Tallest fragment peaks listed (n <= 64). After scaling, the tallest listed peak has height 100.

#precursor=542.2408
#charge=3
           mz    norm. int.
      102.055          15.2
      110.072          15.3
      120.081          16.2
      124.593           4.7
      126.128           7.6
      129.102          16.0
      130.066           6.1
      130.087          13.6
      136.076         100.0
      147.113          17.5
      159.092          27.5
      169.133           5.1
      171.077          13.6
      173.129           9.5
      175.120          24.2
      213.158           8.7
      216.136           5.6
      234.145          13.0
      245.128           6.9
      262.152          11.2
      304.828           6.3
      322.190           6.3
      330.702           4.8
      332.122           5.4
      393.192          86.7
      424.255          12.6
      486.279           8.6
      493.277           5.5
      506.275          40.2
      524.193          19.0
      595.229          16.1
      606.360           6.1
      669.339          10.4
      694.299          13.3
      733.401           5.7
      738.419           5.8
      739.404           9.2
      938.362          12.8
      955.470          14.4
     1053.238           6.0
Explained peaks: 175.12: y1 +R | 262.15: y2 +S | 393.19: y3 +M | 506.28: y4 +I | 669.34: y5 +Y | 245.13: y2-NH3 | 524.19: b5-H2O | 595.23: b6-H2O | 694.30: b7-H2O | 938.36: b9-H2O | 102.06: a1 | 110.07: imm(H) | 136.08: imm(Y)
Possible identities:
1. ESGMHAVEDYIMSR: 90%
PTMs: none
Molecular formula: C67H105N19O24S2
Monoisotopic mass: 1623.7021 Da
Matched intensity: 59%
Bonds covered: 5 of 13
Protein match: Uncharacterized protein YwfO (ywfO, P39651)
Order taken from the database: E1-D9

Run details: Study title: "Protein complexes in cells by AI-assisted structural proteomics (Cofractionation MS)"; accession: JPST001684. The sample was sourced from Bacillus subtilis subsp. subtilis str. 168. The digesting enzyme was trypsin. Measurements were performed with Q Exactive as the instrument.